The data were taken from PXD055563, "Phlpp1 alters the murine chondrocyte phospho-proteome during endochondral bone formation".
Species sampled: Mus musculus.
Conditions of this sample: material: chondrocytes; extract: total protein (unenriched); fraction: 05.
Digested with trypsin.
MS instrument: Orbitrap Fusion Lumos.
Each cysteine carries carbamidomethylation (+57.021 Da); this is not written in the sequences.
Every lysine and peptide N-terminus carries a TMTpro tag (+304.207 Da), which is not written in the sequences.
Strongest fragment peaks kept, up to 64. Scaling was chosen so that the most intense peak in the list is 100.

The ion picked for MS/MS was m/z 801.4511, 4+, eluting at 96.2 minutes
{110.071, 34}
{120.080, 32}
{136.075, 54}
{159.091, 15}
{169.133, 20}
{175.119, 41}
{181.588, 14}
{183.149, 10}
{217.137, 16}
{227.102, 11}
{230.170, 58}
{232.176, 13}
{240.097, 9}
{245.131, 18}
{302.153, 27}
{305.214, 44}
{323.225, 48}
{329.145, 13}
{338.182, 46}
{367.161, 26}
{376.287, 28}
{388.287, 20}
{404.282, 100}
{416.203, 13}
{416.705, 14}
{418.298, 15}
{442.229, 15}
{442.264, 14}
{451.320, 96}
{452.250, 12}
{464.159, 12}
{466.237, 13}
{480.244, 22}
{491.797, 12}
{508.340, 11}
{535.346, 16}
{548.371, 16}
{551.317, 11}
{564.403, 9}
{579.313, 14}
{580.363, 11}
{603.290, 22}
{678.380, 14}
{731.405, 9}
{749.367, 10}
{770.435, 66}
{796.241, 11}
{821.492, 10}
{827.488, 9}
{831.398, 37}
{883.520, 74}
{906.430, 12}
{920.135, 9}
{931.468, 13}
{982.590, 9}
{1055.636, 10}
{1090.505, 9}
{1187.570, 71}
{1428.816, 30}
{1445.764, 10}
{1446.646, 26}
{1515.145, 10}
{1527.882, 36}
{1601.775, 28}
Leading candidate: VPPN[Deamidated]GLVVYCGTIVTEEGKEK
Certainty: very likely, 85%
Modifications: deamidation on N4
Calculated mass: 3201.7777 Da
Precursor error: -0.7 ppm
Matched intensity: 40%
Protein match: Eukaryotic peptide chain release factor subunit 1 (Etf1, Q8BWY3)
Taxon: Mus musculus
Measured neutral mass: 3201.775 Da
Order not shown by the fragments: P2-G5, V8-I13, T15-E17, G18-K19
What each peak is: y1 = 451.32; y2 = 580.36; y4^2 = 535.35; y7 = 1428.82; y8 = 1527.88; b1 = 404.28; b5 = 770.44; b6 = 883.52; b7 = 982.59; a1 = 376.29; int PPN[Deamidated]G = 367.16; int PPN[Deamidated]GL = 480.24; int PPN[Deamidated]GLV = 579.31; Imm-Y = 136.08; cleaved tag = 305.21